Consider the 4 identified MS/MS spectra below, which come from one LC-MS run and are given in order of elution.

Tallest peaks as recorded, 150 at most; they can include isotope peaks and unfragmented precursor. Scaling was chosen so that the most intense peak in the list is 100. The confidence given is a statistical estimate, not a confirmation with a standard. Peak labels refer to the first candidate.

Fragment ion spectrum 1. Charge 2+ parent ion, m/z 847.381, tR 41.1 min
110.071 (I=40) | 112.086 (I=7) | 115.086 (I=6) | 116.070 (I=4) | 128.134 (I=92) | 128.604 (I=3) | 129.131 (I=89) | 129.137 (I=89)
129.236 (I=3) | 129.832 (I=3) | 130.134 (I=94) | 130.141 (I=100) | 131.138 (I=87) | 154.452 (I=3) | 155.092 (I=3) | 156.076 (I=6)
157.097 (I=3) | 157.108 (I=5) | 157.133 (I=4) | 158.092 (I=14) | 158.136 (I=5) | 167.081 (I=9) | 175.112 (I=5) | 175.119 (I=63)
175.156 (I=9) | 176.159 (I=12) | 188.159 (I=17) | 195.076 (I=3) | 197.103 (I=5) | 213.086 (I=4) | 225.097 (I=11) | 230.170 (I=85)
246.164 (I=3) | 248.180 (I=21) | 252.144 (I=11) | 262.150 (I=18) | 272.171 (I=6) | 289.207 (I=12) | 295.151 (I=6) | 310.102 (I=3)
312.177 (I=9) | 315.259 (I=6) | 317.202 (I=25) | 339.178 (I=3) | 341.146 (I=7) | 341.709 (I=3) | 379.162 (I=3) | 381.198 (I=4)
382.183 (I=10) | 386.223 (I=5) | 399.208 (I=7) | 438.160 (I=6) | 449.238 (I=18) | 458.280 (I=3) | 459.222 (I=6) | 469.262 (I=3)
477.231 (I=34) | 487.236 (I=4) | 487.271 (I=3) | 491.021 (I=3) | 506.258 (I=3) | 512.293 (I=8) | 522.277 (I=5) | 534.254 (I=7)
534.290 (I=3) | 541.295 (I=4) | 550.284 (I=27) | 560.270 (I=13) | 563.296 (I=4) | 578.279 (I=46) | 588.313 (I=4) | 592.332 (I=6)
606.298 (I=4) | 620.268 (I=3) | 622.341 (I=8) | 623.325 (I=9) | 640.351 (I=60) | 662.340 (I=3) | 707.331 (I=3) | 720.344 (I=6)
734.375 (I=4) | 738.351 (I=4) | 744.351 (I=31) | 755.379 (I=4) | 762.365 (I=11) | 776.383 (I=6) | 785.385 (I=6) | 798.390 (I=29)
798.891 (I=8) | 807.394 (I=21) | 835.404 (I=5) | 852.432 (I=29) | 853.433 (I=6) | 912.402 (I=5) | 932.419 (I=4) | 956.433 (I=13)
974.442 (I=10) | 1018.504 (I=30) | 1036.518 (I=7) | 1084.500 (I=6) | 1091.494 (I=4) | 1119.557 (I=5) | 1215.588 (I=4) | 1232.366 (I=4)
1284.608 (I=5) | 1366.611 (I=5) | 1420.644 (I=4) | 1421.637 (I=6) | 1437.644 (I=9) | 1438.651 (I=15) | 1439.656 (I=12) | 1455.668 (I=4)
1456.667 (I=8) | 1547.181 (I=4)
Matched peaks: {"110.071": "imm(H)", "112.086": "imm(R-NH3)", "128.134": "reporter", "129.131": "reporter", "129.137": "reporter", "130.134": "reporter", "130.141": "reporter", "131.138": "reporter", "157.108": "y1-H2O", "158.092": "y1-NH3", "175.119": "y1", "197.103": "int(SH-CO)", "213.086": "int(PD)", "225.097": "int(SH)", "230.170": "whole tag", "289.207": "a1", "295.151": "y2-NH3", "312.177": "y2", "317.202": "b1", "341.146": "int(PDQ)", "381.198": "y3-H2O", "382.183": "y3-NH3", "399.208": "y3", "449.238": "a2", "459.222": "b2-H2O", "477.231": "b2", "512.293": "y4", "550.284": "a3", "560.270": "b3-H2O", "578.279": "b3", "622.341": "y5-H2O", "623.325": "y5-NH3", "640.351": "y5", "738.351": "y6-NH3", "744.351": "b5-H3PO4", "755.379": "y6", "798.390": "p-H3PO4^2", "798.891": "p-H3PO4^2 M+1", "835.404": "y7-NH3", "852.432": "y7", "853.433": "y7 M+1", "956.433": "b7-H3PO4", "1018.504": "y9-H3PO4", "1084.500": "b8-H3PO4", "1119.557": "y10-H3PO4", "1284.608": "b10-H3PO4"}
Peptide call: [+229.1629]-SC[+57.0215]TPS[+79.9663]PDQISHR (firm)

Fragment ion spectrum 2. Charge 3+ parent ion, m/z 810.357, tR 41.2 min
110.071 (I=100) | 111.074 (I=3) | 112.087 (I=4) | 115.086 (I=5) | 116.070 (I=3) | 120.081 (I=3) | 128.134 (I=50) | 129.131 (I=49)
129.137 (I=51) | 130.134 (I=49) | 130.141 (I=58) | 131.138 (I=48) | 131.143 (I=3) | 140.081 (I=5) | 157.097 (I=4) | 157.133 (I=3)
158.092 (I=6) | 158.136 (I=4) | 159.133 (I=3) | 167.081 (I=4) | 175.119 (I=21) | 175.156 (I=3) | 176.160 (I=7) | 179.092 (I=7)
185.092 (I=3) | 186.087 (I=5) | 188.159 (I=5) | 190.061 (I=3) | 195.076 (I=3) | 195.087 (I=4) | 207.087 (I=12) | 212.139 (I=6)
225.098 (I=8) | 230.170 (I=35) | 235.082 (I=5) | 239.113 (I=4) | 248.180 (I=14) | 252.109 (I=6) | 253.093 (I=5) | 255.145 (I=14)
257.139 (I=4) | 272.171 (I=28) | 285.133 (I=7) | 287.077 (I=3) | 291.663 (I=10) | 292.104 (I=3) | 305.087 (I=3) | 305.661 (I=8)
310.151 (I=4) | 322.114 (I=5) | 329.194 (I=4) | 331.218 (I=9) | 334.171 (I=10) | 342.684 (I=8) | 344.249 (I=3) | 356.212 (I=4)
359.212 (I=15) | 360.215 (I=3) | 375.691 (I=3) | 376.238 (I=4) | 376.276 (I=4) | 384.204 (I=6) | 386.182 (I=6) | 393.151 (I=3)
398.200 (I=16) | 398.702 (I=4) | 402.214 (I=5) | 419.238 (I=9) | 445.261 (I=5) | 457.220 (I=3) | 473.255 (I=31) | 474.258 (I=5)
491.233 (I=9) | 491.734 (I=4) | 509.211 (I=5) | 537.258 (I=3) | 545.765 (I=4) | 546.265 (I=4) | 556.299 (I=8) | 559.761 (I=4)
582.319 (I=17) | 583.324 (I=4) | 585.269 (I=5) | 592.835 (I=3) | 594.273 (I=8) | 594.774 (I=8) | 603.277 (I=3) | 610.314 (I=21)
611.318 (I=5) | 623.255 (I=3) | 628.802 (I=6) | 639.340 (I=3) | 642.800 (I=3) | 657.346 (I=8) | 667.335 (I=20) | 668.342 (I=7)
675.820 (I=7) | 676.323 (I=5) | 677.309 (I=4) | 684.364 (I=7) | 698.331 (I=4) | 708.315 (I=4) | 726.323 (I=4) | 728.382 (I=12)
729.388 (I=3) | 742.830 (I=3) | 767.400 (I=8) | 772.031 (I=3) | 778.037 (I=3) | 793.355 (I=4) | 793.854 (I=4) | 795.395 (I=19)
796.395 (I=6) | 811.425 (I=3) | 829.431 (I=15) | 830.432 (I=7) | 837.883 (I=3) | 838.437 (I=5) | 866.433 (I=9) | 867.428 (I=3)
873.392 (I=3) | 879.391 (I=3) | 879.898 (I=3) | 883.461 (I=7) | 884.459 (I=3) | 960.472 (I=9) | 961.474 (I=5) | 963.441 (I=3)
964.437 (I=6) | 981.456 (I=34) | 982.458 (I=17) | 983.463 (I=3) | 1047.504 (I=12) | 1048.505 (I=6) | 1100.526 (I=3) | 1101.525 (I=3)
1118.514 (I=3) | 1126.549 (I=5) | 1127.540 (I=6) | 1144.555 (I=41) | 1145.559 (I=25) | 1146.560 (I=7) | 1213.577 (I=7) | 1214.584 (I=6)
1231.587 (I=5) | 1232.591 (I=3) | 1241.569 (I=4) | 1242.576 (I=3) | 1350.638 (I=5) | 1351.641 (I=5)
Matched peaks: {"110.071": "imm(H)", "111.074": "imm(H) M+1", "112.087": "imm(R-NH3)", "120.081": "imm(F)", "128.134": "reporter", "129.131": "reporter", "129.137": "reporter", "130.134": "reporter", "130.141": "reporter", "131.138": "reporter", "131.143": "reporter", "157.097": "int(PS-CO)", "158.092": "y1-NH3", "167.081": "int(PS-H2O)", "175.119": "y1", "185.092": "int(PS)", "186.087": "int(GQ)", "195.087": "int(HG)", "225.098": "int(DH-CO)", "230.170": "whole tag", "239.113": "int(TH)", "252.109": "int(NH)", "253.093": "int(DH)", "255.145": "y2-NH3", "257.139": "int(HF-CO)", "272.171": "y2", "285.133": "int(HF)", "305.661": "b3^2", "310.151": "int(ATH)", "331.218": "a1", "334.171": "b4^2", "359.212": "b1", "360.215": "b1 M+1", "386.182": "int(THF)", "398.200": "b5^2", "398.702": "b5^2 M+1", "402.214": "y3-NH3", "419.238": "y3", "445.261": "a2", "457.220": "int(ATHF)", "473.255": "b2", "474.258": "b2 M+1", "491.233": "b7^2", "491.734": "b7^2 M+1", "556.299": "y4", "559.761": "b8^2", "582.319": "a3", "583.324": "a3 M+1", "594.273": "b9-H3PO4^2", "594.774": "b9-H3PO4^2 M+1", "610.314": "b3", "611.318": "b3 M+1", "639.340": "y5-H2O", "642.800": "b10-H3PO4^2", "657.346": "y5", "667.335": "b4", "668.342": "b4 M+1", "675.820": "y12-H3PO4^2", "676.323": "y12-H3PO4^2 M+1", "728.382": "y6", "729.388": "y6 M+1", "767.400": "a5", "795.395": "b5", "796.395": "b5 M+1", "829.431": "y7", "830.432": "y7 M+1", "837.883": "b14-H3PO4^2", "838.437": "a6", "866.433": "b6", "960.472": "y8", "961.474": "y8 M+1", "963.441": "b7-H2O", "964.437": "b7-NH3", "981.456": "b7", "982.458": "b7 M+1", "983.463": "b7 M+2", "1047.504": "y9", "1048.505": "y9 M+1", "1118.514": "b8", "1126.549": "y10-H2O", "1144.555": "y10", "1145.559": "y10 M+1", "1146.560": "y10 M+2", "1213.577": "y11-H3PO4", "1214.584": "y11-H3PO4 M+1", "1350.638": "y12-H3PO4", "1351.641": "y12-H3PO4 M+1"}
Peptide call: [+229.1629]-ENHGQADHS[+79.9663]PSMTATHFPR (firm)

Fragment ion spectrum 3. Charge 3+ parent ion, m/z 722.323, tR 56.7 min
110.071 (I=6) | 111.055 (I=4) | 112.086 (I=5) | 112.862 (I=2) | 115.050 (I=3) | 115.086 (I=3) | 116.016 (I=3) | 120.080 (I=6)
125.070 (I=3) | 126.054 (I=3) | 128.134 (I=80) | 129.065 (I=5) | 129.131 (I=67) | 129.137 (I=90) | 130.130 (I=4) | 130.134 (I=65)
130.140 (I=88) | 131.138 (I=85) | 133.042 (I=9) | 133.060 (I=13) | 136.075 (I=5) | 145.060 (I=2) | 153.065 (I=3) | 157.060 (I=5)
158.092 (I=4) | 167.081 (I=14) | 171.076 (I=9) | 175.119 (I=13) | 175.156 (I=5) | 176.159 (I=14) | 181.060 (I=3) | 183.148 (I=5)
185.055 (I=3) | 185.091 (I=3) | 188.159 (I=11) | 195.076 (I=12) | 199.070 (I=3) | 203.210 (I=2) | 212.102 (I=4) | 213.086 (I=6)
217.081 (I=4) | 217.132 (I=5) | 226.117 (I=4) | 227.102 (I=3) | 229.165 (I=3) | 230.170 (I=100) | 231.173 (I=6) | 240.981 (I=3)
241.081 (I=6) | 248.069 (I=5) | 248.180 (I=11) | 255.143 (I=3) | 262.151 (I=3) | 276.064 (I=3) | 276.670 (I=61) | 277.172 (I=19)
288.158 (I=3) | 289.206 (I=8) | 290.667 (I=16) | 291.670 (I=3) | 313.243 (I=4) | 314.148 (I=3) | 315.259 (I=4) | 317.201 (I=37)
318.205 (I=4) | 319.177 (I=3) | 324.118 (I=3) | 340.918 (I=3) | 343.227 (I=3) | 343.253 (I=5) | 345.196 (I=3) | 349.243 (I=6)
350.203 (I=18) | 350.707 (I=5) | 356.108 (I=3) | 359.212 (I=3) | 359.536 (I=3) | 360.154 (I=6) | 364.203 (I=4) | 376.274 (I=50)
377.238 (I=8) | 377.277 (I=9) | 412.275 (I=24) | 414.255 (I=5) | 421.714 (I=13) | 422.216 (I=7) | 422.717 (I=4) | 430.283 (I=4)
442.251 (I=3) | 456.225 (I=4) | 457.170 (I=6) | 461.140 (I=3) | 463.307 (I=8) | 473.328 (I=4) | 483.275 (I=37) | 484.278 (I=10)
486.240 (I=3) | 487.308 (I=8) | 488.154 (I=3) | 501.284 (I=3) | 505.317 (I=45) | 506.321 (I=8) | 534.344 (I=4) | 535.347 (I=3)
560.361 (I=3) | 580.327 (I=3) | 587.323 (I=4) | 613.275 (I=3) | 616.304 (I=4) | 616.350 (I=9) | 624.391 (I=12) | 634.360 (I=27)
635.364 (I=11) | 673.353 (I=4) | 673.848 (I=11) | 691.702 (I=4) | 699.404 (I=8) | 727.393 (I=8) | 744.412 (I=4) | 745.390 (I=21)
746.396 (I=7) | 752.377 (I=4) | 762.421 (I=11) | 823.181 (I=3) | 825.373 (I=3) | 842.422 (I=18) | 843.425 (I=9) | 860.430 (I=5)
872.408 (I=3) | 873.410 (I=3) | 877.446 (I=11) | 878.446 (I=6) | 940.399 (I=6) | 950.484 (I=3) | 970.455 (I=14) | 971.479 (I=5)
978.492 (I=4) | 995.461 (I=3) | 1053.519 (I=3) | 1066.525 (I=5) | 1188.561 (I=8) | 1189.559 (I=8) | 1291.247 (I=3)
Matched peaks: {"120.080": "imm(F)", "128.134": "reporter", "129.131": "reporter", "129.137": "reporter", "130.130": "reporter", "130.134": "reporter", "130.140": "reporter", "131.138": "reporter", "133.042": "imm(C(cam))", "230.170": "whole tag", "231.173": "whole tag M+1", "289.206": "a1", "317.201": "b1", "318.205": "b1 M+1", "360.154": "int(PFD)", "376.274": "y1", "377.277": "y1 M+1", "414.255": "b2", "483.275": "b3-H3PO4", "484.278": "b3-H3PO4 M+1", "487.308": "y2-H2O", "505.317": "y2", "506.321": "y2 M+1", "580.327": "b4-H3PO4", "613.275": "y8^2", "616.350": "y3-H2O", "634.360": "y3", "635.364": "y3 M+1", "727.393": "b5-H3PO4", "744.412": "y4-H2O", "745.390": "y4-NH3", "746.396": "y4-NH3 M+1", "762.421": "y4", "825.373": "b5", "842.422": "b6-H3PO4", "843.425": "b6-H3PO4 M+1", "877.446": "y5", "878.446": "y5 M+1", "940.399": "b6", "978.492": "y6"}
Peptide call: [+229.1629]-SPS[+79.9663]PFDC[+57.0215]STDQEEK[+229.1629] (firm)

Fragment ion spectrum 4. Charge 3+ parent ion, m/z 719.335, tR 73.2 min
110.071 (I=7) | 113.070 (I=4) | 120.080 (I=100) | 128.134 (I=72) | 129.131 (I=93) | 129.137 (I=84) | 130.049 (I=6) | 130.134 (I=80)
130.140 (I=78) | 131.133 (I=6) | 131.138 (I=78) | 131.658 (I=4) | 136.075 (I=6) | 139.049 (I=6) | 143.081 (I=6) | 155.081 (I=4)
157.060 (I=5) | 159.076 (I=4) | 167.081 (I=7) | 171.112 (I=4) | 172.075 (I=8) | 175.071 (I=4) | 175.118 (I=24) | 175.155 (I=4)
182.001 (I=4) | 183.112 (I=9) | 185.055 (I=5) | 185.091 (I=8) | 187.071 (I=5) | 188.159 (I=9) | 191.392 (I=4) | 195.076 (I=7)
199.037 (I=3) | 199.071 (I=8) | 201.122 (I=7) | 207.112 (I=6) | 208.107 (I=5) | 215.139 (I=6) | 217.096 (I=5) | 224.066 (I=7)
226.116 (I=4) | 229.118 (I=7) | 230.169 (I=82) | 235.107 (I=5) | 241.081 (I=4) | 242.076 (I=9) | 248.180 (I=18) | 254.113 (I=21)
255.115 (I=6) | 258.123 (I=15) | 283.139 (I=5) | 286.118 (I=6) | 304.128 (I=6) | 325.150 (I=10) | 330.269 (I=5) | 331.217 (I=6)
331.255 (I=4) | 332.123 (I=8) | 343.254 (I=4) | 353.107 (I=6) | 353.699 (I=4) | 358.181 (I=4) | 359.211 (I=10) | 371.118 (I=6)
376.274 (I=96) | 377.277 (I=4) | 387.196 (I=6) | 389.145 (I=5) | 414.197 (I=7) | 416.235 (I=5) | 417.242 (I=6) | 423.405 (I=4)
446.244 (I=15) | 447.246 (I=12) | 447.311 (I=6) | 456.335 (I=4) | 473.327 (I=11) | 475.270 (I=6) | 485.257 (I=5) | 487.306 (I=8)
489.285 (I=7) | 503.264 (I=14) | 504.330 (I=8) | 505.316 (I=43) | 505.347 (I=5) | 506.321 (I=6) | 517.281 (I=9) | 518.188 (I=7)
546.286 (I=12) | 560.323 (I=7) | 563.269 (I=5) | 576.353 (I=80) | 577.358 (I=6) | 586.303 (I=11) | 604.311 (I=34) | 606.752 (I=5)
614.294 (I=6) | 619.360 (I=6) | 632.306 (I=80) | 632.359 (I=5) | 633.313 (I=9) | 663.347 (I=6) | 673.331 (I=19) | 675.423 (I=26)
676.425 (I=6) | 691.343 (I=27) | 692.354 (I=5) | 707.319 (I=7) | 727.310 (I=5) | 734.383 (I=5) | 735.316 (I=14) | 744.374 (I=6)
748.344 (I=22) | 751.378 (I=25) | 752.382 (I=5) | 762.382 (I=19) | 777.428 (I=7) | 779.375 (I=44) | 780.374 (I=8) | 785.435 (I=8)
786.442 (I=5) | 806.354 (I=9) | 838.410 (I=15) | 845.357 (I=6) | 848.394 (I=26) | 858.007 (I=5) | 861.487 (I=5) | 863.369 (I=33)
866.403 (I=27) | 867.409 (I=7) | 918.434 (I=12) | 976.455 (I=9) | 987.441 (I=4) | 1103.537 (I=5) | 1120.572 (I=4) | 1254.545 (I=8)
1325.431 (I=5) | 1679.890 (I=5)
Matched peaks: {"120.080": "imm(F)", "128.134": "reporter", "129.131": "reporter", "129.137": "reporter", "130.134": "reporter", "130.140": "reporter", "131.133": "reporter", "131.138": "reporter", "159.076": "int(GE-CO)", "171.112": "int(VA)", "187.071": "int(GE)", "201.122": "int(EV-CO)", "207.112": "int(FS-CO)", "217.096": "int(FS-H2O)", "229.118": "int(EV)", "230.169": "whole tag", "235.107": "int(FS)", "331.217": "a1", "359.211": "b1", "376.274": "y1", "377.277": "y1 M+1", "416.235": "b2", "475.270": "a3", "485.257": "b3-H2O", "487.306": "y2-H2O", "503.264": "b3", "505.316": "y2", "506.321": "y2 M+1", "576.353": "y3", "577.358": "y3 M+1", "604.311": "a4", "614.294": "b4-H2O", "632.306": "b4", "633.313": "b4 M+1", "675.423": "y4", "676.425": "y4 M+1", "751.378": "a5", "752.382": "a5 M+1", "779.375": "b5", "780.374": "b5 M+1", "838.410": "a6", "848.394": "b6-H2O", "861.487": "y6", "866.403": "b6", "867.409": "b6 M+1", "1254.545": "b10-H3PO4"}
Peptide call: [+229.1629]-EGSEFSFS[+79.9663]DGEVAEK[+229.1629] (firm)

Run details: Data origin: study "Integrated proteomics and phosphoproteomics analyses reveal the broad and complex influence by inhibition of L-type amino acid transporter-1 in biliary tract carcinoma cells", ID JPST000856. The material is from Homo sapiens. Sample conditions: strain: KKU-213; material: biliary tract cancer cells; extract: IMAC phosphopeptide enrichment. The peptides result from digestion with trypsin. Instrument | Q Exactive.